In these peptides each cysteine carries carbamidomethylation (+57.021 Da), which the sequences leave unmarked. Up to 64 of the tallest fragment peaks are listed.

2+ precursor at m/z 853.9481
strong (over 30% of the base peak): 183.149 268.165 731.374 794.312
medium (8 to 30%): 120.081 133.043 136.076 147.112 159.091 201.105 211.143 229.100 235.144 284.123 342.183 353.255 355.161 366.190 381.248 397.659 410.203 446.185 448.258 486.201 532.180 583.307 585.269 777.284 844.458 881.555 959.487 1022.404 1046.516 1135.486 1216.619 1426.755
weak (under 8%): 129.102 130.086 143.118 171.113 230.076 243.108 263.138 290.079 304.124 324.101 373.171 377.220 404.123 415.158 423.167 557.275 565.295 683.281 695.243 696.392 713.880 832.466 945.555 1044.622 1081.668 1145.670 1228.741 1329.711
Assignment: NDGQFTVIQLVGM[Oxidation]LR
Est. probability: 90%
Modifications: oxidation on M13; Molecular formula: C74H123N21O23S; Calculated monoisotopic mass: 1705.8821 Da; Mass error: -0.3 ppm; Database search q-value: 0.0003; Neutral mass: 1705.882 Da
Peak assignments: 832.466: y7, 945.555: y8, 1044.622: y9, 1145.670: y10, 230.076: b2, 415.158: b4, 881.555: y8-CH4SO, 1081.668: y10-CH4SO, 1228.741: y11-CH4SO, 120.081: F immonium
Further peaks fit a co-eluting peptide: VYCENQPMLPIGLSDIPGEAMVK/3 at m/z 854.42, with 147.112: y1, 263.138: b2, 377.220: y3, 423.167: b3, 448.258: y4, 731.374: y7, 794.312: b6, 844.458: y8, 959.487: y9, 1022.404: b8, 1046.516: y10, 1135.486: b9, 1216.619: y12, 1329.711: y13, 1426.755: y14

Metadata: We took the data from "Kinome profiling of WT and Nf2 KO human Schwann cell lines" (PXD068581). In terms of species, the sample is from Homo sapiens. Recorded for this sample: strain: hTERT ipn02.3 2lambda Schwann cell line; material: cultured Schwann cells; genotype: NF2 knockout; clone: NF2 knockout clone 3; medium: DMEM with 10% fetal bovine serum; extract: multiplexed kinase inhibitor bead (MIB) enrichment. The peptides result from digestion with trypsin. Instrument used: Q Exactive HF. Fragmentation used: HCD.